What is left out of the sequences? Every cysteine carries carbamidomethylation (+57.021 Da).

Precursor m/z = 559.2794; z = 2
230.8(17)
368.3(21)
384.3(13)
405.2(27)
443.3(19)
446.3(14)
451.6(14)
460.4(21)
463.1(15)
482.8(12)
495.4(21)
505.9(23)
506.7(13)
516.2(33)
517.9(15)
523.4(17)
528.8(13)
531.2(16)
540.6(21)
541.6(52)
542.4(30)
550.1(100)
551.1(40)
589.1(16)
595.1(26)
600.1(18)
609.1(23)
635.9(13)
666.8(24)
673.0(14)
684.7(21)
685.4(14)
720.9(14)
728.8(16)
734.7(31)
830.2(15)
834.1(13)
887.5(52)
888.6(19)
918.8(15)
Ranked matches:
1. TENEDALGLR	strong, 85%
Mods: none; Elemental formula: C45H76N14O19; Error: +2.8 ppm; Bond coverage: 3 of 9; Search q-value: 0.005; From protein: non-specific serine/threonine protein kinase (Amuc_1421, B2UKX1); Location: 403-412; Measured neutral mass: 1116.544 Da; Order not shown by the fragments: T1-E2, N3-D5, A6-G8, L9-R10
Peak labels: 230.8 b2, 446.3 a4, 550.1 p-H2O++, 589.1 b5, 830.2 b8, 887.5 y8, 888.6 y8 13C

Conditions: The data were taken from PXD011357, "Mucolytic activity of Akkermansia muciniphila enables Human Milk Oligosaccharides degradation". The biological material was derived from Akkermansia muciniphila ATCC BAA-835. Sample conditions: strain: Muc T (ATCC BAA-835); material: cells; genotype: wild type; medium: basal medium with 0.5% purified mucin; time: 15 h. The peptides result from digestion with trypsin. Tandem mass spectra were obtained on LTQ Orbitrap by means of CID fragmentation. Expect fragment mass errors of up to 0.5 m/z.